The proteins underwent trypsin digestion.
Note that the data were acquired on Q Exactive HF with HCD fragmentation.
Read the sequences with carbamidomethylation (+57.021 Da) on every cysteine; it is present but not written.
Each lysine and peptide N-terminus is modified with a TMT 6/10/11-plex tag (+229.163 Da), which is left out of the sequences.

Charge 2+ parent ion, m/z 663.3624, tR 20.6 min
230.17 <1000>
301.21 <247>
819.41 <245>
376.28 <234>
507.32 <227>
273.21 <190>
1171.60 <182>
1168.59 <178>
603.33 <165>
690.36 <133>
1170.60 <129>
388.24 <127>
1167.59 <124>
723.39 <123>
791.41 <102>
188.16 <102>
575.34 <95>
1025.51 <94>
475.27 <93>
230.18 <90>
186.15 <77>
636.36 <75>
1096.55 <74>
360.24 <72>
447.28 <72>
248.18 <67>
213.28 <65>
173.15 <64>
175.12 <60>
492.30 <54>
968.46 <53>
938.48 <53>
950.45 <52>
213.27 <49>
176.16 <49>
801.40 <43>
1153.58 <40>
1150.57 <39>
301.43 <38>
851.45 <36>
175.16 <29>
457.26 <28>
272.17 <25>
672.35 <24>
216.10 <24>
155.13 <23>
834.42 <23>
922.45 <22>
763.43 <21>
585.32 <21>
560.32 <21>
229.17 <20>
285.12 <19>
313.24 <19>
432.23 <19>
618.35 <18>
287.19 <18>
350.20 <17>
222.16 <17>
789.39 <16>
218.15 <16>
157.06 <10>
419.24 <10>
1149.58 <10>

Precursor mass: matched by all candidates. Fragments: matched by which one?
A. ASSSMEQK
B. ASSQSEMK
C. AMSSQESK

Option B, ASSQSEMK.

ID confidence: 99%
Peak assignments:
* 376.28 = y1
* 507.32 = y2
* 636.36 = y3
* 723.39 = y4
* 851.45 = y5
* 938.48 = y6
* 1025.51 = y7
* 301.21 = b1
* 388.24 = b2
* 475.27 = b3
* 603.33 = b4
* 690.36 = b5
* 819.41 = b6
* 950.45 = b7
* 618.35 = y3-H2O
* 834.42 = y5-NH3
* 457.26 = b3-H2O
* 585.32 = b4-H2O
* 672.35 = b5-H2O
* 801.40 = b6-H2O
* 273.21 = a1
* 360.24 = a2
* 447.28 = a3
* 575.34 = a4
* 791.41 = a6
* 922.45 = a7
* 216.10 = SQ internal
* 230.17 = intact tag